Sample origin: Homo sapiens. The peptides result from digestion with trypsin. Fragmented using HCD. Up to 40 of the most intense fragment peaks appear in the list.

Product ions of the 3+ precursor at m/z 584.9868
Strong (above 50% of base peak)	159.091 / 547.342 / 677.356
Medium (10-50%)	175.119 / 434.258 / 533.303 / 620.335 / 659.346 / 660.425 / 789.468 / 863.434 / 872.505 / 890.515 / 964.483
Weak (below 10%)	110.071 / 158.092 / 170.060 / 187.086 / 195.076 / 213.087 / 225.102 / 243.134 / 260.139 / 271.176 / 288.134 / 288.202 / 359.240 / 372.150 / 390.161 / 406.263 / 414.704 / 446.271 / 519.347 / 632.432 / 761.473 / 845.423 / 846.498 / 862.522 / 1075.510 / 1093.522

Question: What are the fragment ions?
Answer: 175.119 -> y1; 288.202 -> y2; 359.240 -> y3; 446.271 -> y4; 533.303 -> y5; 620.335 -> y6; 677.356 -> y7; 863.434 -> y8; 964.483 -> y9; 1093.522 -> y10; 434.258 -> b1; 547.342 -> b2; 660.425 -> b3; 789.468 -> b4; 890.515 -> b5; 158.092 -> y1-NH3; 271.176 -> y2-NH3; 659.346 -> y7-H2O; 845.423 -> y8-H2O; 1075.510 -> y10-H2O; 872.505 -> b5-H2O; 406.263 -> a1; 519.347 -> a2; 632.432 -> a3; 761.473 -> a4; 862.522 -> a5; 243.134 -> internal LE; 260.139 -> internal TW-CO; 288.134 -> internal TW; 159.091 -> imm(W)

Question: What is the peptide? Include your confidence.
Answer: [TMTpro]-ELLETWGSSSAIR, probability 99%